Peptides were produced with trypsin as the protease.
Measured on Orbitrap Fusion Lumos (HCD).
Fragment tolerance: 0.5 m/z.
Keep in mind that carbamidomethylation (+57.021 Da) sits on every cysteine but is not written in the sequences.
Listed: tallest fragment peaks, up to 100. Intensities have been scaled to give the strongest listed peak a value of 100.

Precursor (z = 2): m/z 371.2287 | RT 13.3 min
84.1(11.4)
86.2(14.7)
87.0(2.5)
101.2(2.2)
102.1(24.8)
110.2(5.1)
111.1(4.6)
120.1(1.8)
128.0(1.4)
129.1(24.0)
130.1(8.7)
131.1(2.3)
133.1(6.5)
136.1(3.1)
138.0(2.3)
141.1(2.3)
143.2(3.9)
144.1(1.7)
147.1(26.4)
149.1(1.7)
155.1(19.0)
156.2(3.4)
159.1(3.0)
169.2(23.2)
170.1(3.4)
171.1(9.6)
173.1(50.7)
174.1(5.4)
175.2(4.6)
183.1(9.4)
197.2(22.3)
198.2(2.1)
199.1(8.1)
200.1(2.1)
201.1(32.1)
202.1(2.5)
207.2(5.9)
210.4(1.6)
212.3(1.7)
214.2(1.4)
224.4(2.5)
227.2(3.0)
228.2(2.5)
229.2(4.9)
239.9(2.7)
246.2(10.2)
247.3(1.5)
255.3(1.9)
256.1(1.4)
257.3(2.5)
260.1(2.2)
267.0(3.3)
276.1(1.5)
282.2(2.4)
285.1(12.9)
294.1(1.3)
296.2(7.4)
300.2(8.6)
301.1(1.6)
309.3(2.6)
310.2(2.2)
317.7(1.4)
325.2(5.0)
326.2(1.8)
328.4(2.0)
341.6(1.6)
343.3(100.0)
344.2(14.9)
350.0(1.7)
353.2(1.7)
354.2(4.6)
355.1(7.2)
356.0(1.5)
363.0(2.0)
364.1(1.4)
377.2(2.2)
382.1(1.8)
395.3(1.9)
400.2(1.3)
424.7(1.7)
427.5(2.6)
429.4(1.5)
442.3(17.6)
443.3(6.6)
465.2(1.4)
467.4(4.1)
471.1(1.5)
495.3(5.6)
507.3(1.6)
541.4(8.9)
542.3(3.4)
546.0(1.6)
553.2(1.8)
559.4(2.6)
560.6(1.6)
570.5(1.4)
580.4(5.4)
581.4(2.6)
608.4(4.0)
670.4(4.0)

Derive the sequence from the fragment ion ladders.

The precursor ion (m/z 371.2287, charge 2+) has a neutral mass of 740.443 Da.

y ions read from the C-terminal end; the starting point is water plus a proton (19.018):
y1 147.1: +128.1 = K/Q
y2 246.2: +99.1 = V
y3 343.3: +97.1 = P
y4 442.3: +99.0 = V
y5 541.4: +99.1 = V
y6 670.4: +129.0 = E
The whole peptide (MH+) lies 71.1 above the last y ion, matching A

b fragments, read from the N-terminus, starting with one proton (1.007):
b2 201.1: +200.1 = perhaps A + E, or L/I + S, or T + V (order unknown)
b3 300.2: +99.1 = V

The matching sequence is AEVVPVK, which has a calculated mass of 740.443 Da. The steps do not tell K from Q, so the letters chosen there are not shown by the ladders.

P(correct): 99%
Matched peaks: y3 (343.3), a2 (173.1), b2 (201.1), y1 (147.1), y1-18 (129.1), y4 (442.3), y2 (246.2), b2-18 (183.1), y5 (541.4), b3 (300.2), y4 M+1 (443.3), y3-18 (325.2), y2-17 (229.2), y6 (670.4), y5 M+1 (542.3), b3-18 (282.2)